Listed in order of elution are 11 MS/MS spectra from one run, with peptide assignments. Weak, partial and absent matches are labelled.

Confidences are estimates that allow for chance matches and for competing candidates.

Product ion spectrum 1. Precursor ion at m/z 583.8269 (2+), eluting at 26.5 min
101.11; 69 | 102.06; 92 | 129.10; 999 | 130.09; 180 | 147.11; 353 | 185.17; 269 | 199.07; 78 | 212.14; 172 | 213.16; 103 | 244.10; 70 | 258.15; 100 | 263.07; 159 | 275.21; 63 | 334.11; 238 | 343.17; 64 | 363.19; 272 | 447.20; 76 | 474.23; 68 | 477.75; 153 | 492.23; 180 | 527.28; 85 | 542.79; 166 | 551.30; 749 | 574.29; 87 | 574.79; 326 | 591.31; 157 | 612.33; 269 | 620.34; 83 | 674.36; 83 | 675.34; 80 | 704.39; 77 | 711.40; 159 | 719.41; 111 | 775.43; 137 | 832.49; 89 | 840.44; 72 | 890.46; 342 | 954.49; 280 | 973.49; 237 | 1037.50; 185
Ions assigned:
| m/z | ion |
|---|---|
| 954.49 | y8 |
| 612.33 | y5 |
| 185.17 | a2 |
| 711.40 | y6 |
| 477.75 | y8++ |
| 213.16 | b2 |
| 102.06 | imm(E) |
| 527.28 | y9++ |
| 840.44 | y7 |
Suggested sequence: IVNEVSHVNR 99%
Modified residues: none | Elemental formula: C49H83N17O16 | Monoisotopic mass: 1165.6204 Da | Observed mass: 1165.639 Da
Apparently also in the isolation window: KM[Oxidation]DALVESEK [z=2] - y1 147.11, y3 363.19, y4 492.23, y5 591.31, b6 674.36, y6 704.39, y7 775.43, y8 890.46, y9 1037.50

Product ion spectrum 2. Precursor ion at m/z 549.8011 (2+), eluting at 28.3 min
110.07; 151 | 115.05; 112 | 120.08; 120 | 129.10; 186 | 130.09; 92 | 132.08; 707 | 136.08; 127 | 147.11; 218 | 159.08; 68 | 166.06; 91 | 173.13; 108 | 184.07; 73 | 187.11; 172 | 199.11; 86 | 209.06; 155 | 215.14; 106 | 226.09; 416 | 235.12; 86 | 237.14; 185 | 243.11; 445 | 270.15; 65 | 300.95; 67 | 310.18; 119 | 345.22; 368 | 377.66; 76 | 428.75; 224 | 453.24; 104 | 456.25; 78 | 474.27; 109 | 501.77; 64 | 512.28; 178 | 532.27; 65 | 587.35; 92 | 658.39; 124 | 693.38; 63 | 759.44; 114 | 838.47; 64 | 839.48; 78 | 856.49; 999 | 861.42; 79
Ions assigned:
| m/z | ion |
|---|---|
| 856.49 | y8 |
| 243.11 | b2 |
| 226.09 | b2-NH3 |
| 345.22 | y3 |
| 428.75 | y8++ |
| 147.11 | y1 |
| 129.10 | y1-H2O |
| 512.28 | PTAIE internal |
| 658.39 | y6 |
| 759.44 | y7 |
| 474.27 | y4 |
| 130.09 | y1-NH3 |
| 587.35 | y5 |
| 199.11 | PT internal |
| 456.25 | y4-H2O |
| 270.15 | PTA internal |
| 838.47 | y8-H2O |
Suggested sequence: NQPTAIEPTK 99%
Modified residues: none | Elemental formula: C47H79N13O17 | Monoisotopic mass: 1097.5717 Da | Observed mass: 1097.588 Da

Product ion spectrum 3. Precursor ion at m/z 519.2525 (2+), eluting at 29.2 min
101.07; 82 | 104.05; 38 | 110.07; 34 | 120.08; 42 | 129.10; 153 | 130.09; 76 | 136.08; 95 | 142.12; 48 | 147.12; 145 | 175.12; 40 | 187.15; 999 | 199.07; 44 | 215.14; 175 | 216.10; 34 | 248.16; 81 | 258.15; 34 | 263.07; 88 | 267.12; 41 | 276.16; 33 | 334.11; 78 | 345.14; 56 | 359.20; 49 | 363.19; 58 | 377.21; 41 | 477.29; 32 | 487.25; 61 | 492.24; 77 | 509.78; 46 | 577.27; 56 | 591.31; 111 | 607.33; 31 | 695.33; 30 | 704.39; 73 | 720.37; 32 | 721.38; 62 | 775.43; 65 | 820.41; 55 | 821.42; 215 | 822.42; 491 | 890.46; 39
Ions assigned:
| m/z | ion |
|---|---|
| 129.10 | y1-H2O |
| 147.12 | y1 |
| 591.31 | y5 |
| 263.07 | b2 |
| 334.11 | b3 |
| 492.24 | y4 |
| 130.09 | y1-NH3 |
| 704.39 | y6 |
| 775.43 | y7 |
| 487.25 | precursor-CH4SO++ |
| 363.19 | y3 |
| 199.07 | b2-CH4SO |
| 890.46 | y8 |
| 104.05 | imm(M) |
| 258.15 | y2-H2O |
| 276.16 | y2 |
Suggested sequence: M[Oxidation]DALVESEK 99%
Modified residues: oxidation on M1 | Elemental formula: C42H72N10O18S | Monoisotopic mass: 1036.4747 Da | Observed mass: 1036.490 Da

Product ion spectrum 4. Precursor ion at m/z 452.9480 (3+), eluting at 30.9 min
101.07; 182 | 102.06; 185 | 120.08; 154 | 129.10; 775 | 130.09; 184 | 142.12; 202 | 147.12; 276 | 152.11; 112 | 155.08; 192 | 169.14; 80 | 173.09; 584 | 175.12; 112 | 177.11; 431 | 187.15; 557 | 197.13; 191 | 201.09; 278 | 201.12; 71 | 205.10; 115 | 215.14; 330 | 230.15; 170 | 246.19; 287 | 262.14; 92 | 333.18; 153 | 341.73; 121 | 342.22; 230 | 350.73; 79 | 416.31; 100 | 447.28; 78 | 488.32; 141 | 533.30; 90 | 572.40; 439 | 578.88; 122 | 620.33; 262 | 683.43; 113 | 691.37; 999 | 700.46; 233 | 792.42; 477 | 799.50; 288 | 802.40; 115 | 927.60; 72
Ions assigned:
| m/z | ion |
|---|---|
| 129.10 | y1-H2O |
| 173.09 | a2 |
| 799.50 | y7 |
| 246.19 | y2 |
| 201.09 | b2 |
| 147.12 | y1 |
| 102.06 | imm(E) |
| 130.09 | y1-NH3 |
| 488.32 | y4 |
| 578.88 | y10++ |
| 927.60 | y8 |
Suggested sequence: AETKKPTLIEVK 99%
Modified residues: none | Elemental formula: C61H109N15O19 | Monoisotopic mass: 1355.8024 Da | Observed mass: 1355.822 Da
Apparently also in the isolation window: LTASSIADK [z=2] - b2 215.14, y2 262.14, y3 333.18, y5 533.30, y6 620.33, y7 691.37, y8 792.42

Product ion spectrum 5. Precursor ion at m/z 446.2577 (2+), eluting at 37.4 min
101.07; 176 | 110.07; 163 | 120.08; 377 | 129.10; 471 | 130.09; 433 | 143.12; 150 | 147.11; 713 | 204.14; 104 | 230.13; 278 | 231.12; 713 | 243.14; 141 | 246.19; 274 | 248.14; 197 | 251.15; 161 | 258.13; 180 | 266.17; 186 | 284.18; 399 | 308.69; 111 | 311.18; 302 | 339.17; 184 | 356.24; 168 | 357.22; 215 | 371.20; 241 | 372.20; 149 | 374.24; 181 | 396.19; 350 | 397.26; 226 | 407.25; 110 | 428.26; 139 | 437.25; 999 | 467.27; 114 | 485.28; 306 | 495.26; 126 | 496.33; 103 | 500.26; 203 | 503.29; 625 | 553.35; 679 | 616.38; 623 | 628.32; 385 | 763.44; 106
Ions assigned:
| m/z | ion |
|---|---|
| 437.25 | precursor-H2O++ |
| 147.11 | y1 |
| 503.29 | y4 |
| 616.38 | y5 |
| 129.10 | y1-H2O |
| 130.09 | y1-NH3 |
| 628.32 | b5-H2O |
| 120.08 | imm(F) |
| 485.28 | y4-H2O |
| 246.19 | y2 |
| 371.20 | LEQ internal |
| 357.22 | y3-NH3 |
| 500.26 | b4-H2O |
| 248.14 | a2 |
| 374.24 | y3 |
| 101.07 | a1 |
| 356.24 | y3-H2O |
| 372.20 | b3-NH3 |
| 243.14 | LE internal |
| 308.69 | y5++ |
| 763.44 | y6 |
Suggested sequence: QFLEQVK 99%
Modified residues: none | Elemental formula: C41H66N10O12 | Monoisotopic mass: 890.4862 Da | Observed mass: 890.501 Da

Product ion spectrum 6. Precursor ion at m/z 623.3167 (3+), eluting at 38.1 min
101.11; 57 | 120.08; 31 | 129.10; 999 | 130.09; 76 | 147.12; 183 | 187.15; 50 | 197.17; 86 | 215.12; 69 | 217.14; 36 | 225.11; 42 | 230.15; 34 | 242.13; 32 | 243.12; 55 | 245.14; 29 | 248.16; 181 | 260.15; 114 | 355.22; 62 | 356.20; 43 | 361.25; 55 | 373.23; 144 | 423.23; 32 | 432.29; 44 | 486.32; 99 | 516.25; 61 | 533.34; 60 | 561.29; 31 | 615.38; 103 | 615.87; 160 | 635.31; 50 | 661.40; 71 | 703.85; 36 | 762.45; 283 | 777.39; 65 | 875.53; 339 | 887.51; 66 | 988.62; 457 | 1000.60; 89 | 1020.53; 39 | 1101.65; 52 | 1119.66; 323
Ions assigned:
| m/z | ion |
|---|---|
| 129.10 | y1-H2O |
| 147.12 | y1 |
| 130.09 | y1-NH3 |
| 777.39 | y14++ |
| 101.11 | imm(K) |
| 635.31 | y5 |
| 703.85 | y13++ |
| 423.23 | y3 |
| 561.29 | y15+++ |
| 120.08 | imm(F) |
Suggested sequence: ADKFESAGGLKEPDFEK 55% / ADKFESAGGIKEPDFEK 30%
Observed mass: 1866.928 Da

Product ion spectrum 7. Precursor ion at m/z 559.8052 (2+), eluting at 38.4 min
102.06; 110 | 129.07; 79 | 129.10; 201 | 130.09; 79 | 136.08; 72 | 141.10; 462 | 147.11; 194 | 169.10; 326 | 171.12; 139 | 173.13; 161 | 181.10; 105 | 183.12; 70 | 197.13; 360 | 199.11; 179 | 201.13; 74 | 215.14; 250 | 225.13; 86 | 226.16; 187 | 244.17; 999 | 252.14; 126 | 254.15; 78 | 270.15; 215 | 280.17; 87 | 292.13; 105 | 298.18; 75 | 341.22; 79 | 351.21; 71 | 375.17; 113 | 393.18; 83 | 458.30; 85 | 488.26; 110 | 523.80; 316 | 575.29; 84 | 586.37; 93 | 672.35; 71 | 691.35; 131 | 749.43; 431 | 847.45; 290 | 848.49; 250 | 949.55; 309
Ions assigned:
| m/z | ion |
|---|---|
| 244.17 | a3 |
| 847.45 | y8 |
| 147.11 | y1 |
| 691.35 | y6 |
| 130.09 | y1-NH3 |
| 254.15 | b3-H2O |
| 201.13 | y2-NH3 |
Suggested sequence: GTIGVC[Carbamidomethyl]EAIAK 90%
Modified residues: carbamidomethylation on C6 | Elemental formula: C47H83N13O16S | Monoisotopic mass: 1117.5801 Da | Observed mass: 1117.596 Da

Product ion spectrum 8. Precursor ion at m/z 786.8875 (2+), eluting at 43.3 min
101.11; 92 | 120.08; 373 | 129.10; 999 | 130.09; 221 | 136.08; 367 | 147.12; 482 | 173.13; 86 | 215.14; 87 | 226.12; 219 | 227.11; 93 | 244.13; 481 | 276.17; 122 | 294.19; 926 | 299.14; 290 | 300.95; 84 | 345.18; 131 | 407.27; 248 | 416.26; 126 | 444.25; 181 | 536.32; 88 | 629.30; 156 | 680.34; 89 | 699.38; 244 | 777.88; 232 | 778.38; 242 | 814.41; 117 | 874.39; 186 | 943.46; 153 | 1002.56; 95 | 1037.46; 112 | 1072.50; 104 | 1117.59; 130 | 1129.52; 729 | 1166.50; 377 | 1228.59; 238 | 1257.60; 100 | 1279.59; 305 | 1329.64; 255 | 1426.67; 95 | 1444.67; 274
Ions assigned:
| m/z | ion |
|---|---|
| 129.10 | y1-H2O |
| 294.19 | y2 |
| 1129.52 | y9 |
| 147.12 | y1 |
| 244.13 | b2 |
| 1166.50 | b10 |
| 120.08 | imm(F) |
| 136.08 | imm(Y) |
| 1279.59 | b11 |
| 1444.67 | y12 |
| 1329.64 | y11 |
| 407.27 | y3 |
| 699.38 | y5 |
| 778.38 | precursor-NH3++ |
| 1228.59 | y10 |
| 777.88 | precursor-H2O++ |
| 130.09 | y1-NH3 |
| 226.12 | b2-H2O |
| 874.39 | b8 |
| 444.25 | b4 |
| 943.46 | y7 |
| 345.18 | b3 |
| 416.26 | a4 |
| 276.17 | y2-H2O |
| 814.41 | y6 |
| 1037.46 | b9 |
| 1072.50 | y8 |
| 1426.67 | b12 |
| 227.11 | b2-NH3 |
| 101.11 | a1 |
| 536.32 | y4 |
Suggested sequence: KDTVGEEDYEIFK 99%
Modified residues: none | Elemental formula: C70H105N15O26 | Monoisotopic mass: 1571.7355 Da | Observed mass: 1571.760 Da

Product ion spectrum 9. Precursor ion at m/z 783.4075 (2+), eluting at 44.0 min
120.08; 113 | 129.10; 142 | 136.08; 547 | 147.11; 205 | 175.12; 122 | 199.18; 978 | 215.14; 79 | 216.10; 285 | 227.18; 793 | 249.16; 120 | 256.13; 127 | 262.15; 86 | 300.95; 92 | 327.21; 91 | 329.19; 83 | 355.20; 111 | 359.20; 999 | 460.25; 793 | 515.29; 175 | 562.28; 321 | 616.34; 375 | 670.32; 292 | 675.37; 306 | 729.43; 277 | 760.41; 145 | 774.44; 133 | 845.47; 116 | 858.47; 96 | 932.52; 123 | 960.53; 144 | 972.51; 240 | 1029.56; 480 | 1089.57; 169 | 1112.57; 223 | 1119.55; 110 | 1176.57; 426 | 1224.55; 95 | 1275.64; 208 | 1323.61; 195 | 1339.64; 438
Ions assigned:
| m/z | ion |
|---|---|
| 359.20 | y3 |
| 199.18 | a2 |
| 227.18 | b2 |
| 460.25 | y4 |
| 136.08 | imm(Y) |
| 1339.64 | y12 |
| 1176.57 | y11 |
| 616.34 | y6 |
| 670.32 | y12++ |
| 729.43 | y7 |
| 972.51 | y9 |
| 1112.57 | y11-CH4SO |
| 1275.64 | y12-CH4SO |
| 147.11 | y1 |
| 129.10 | y1-H2O |
| 355.20 | GVTP internal |
| 1119.55 | y10 |
| 858.47 | y8 |
| 262.15 | y2 |
Suggested sequence: ILYGM[Oxidation]NELGVTPDK 99%
Modified residues: oxidation on M5 | Elemental formula: C69H112N16O23S | Monoisotopic mass: 1564.7807 Da | Observed mass: 1564.800 Da

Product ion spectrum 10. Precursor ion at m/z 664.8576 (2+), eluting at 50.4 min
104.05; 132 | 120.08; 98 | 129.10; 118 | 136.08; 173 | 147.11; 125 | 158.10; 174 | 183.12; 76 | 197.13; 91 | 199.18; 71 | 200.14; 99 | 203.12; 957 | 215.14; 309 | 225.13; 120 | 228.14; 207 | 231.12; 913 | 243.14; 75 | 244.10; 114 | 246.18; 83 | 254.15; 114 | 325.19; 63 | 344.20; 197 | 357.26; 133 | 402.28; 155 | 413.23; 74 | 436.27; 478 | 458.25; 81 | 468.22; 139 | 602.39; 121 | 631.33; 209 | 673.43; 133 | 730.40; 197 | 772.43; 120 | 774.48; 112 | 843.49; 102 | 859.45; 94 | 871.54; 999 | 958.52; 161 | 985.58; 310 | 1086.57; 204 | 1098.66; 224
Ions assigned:
| m/z | ion |
|---|---|
| 215.14 | a2 |
| 631.33 | y5 |
| 1086.57 | y10 |
| 730.40 | y6 |
| 958.52 | y8 |
| 468.22 | b5-H2O |
| 357.26 | y3 |
| 147.11 | y1 |
| 225.13 | b2-H2O |
| 129.10 | y1-H2O |
| 244.10 | GAD internal |
| 843.49 | y7 |
| 243.14 | b2 |
| 325.19 | NPL internal |
Suggested sequence: ELGADLVC[Carbamidomethyl]NPLK 99%
Modified residues: carbamidomethylation on C8 | Elemental formula: C57H97N15O19S | Monoisotopic mass: 1327.6806 Da | Observed mass: 1327.701 Da
Apparently also in the isolation window: MVLNPTASIGVVK [z=2] - b2 231.12, y2 246.18, b3 344.20, y4 402.28, b4 458.25, y6 602.39, y7 673.43, y8 774.48, y9 871.54, y10 985.58, y11 1098.66

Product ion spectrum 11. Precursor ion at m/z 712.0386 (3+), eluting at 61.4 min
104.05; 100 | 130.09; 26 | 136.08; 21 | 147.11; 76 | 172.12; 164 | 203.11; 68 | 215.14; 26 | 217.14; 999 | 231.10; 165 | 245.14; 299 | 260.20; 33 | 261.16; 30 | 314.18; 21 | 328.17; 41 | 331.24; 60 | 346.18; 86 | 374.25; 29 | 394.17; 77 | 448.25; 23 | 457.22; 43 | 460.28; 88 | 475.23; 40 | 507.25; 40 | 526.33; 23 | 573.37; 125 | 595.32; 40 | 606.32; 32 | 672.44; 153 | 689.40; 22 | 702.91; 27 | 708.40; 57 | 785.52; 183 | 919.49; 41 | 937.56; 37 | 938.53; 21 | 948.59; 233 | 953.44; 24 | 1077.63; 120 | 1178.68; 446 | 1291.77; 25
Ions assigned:
| m/z | ion |
|---|---|
| 231.10 | a2 |
| 346.18 | y6-NH3++ |
| 147.11 | y1 |
| 708.40 | y6 |
| 595.32 | y5 |
| 130.09 | y1-NH3 |
| 953.44 | b8-H2O |
| 448.25 | y4 |
Suggested sequence: EEVDLRNDVDQLLFSVDK 60%
Observed mass: 2133.094 Da

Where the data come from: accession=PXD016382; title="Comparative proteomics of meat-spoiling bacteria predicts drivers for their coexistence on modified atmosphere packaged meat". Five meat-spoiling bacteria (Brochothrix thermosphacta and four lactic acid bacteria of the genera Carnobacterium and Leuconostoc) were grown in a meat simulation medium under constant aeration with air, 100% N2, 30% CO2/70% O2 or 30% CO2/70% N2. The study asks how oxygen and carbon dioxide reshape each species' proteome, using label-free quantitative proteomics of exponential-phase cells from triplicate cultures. The sample: material: bacterial cells; medium: meat simulation medium; time: exponential growth phase. Proteins were proteolysed with trypsin. Recorded with HCD fragmentation (instrument: Q Exactive HF-X).